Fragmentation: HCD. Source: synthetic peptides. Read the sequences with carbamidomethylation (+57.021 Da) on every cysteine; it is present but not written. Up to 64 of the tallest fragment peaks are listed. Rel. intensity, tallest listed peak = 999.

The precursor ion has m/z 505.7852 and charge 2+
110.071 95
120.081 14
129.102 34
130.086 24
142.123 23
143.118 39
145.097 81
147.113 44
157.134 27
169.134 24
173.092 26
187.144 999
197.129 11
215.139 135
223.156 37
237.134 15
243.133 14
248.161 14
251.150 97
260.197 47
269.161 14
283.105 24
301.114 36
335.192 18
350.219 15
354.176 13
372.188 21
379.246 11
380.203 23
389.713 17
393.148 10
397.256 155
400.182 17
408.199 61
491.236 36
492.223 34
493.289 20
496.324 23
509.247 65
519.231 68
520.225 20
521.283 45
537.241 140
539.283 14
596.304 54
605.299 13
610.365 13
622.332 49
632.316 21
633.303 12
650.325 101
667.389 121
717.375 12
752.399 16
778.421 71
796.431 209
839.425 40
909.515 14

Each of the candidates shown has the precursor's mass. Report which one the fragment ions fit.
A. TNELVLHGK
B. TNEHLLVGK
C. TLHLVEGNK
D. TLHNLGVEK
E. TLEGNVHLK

Candidate E. A count of matched b and y ions gives 2 for A, 2 for B, 4 for C, 4 for D and 9 for E.

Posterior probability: 99%
Fragment annotation:
imm. H	110.071
y1-H2O	129.102
y1-NH3	130.086
y1	147.113
a2	187.144
b2-H2O	197.129
b2	215.139
int(HL-CO)	223.156
int(VH)	237.134
int(LE)	243.133
int(HL)	251.150
y2	260.197
int(EGN-H2O)	283.105
int(EGN)	301.114
int(VHL)	350.219
y3-H2O	379.246
y7-H2O²⁺	389.713
y3	397.256
int(EGNV)	400.182
int(GNVH)	408.199
y4	496.324
b6-H2O	596.304
y5	610.365
y6	667.389
y7-H2O	778.421
y7	796.431
y8	909.515